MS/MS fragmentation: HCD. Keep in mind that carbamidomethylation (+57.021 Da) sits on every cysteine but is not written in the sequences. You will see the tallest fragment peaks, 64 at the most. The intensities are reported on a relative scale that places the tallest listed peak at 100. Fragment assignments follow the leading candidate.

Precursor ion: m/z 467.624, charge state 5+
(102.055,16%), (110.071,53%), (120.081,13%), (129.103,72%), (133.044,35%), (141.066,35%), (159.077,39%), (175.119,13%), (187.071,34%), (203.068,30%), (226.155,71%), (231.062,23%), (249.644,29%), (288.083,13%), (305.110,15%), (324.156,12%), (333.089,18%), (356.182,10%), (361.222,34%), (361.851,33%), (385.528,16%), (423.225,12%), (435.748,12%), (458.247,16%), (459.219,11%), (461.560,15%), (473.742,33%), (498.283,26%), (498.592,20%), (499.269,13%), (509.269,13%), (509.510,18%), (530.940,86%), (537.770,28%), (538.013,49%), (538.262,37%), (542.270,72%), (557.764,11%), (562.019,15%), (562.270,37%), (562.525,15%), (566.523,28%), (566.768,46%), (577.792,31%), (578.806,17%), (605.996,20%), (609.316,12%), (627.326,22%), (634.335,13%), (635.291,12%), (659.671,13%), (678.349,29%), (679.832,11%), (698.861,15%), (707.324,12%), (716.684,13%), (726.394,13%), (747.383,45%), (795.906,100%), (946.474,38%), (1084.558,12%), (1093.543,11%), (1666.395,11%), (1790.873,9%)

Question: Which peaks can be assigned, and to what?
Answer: {"y14++": 795.906, "y14+++": 530.940, "y9++": 542.270, "internal PK": 226.155, "immonium H": 110.071, "y13++": 747.383, "a2": 159.077, "y8": 946.474, "immonium C(cam)": 133.044, "b2": 187.071, "y3": 361.222, "y9+++": 361.851, "y8++": 473.742, "y10++": 577.792, "internal DD-CO": 203.068, "y4++": 249.644, "y18+++": 678.349, "y4": 498.283, "internal DD": 231.062, "y5": 627.326, "y13+++": 498.592, "y16+++": 605.996, "internal DGC": 333.089, "immonium E": 102.055, "y10+++": 385.528, "y12++": 698.861, "y19+++": 716.684, "y11++": 634.335, "y6": 726.394, "y1": 175.119, "internal DDG": 288.083, "y5-H2O": 609.316, "y11+++": 423.225, "internal PPE": 324.156}

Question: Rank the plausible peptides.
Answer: ADDGCPKPPEIAHGYVEHSVR
Match probability: 99%

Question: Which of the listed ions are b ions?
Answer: b2.

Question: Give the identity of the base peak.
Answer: Peak at m/z 795.906, assigned y14++: the last 14 residues (PPEIAHGYVEHSVR), charge 2+.

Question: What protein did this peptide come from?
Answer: Haptoglobin (HP, P00738), residues 29 to 49.

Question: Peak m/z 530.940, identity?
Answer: m/z 530.940: y14+++, the last 14 residues (PPEIAHGYVEHSVR), charge 3+.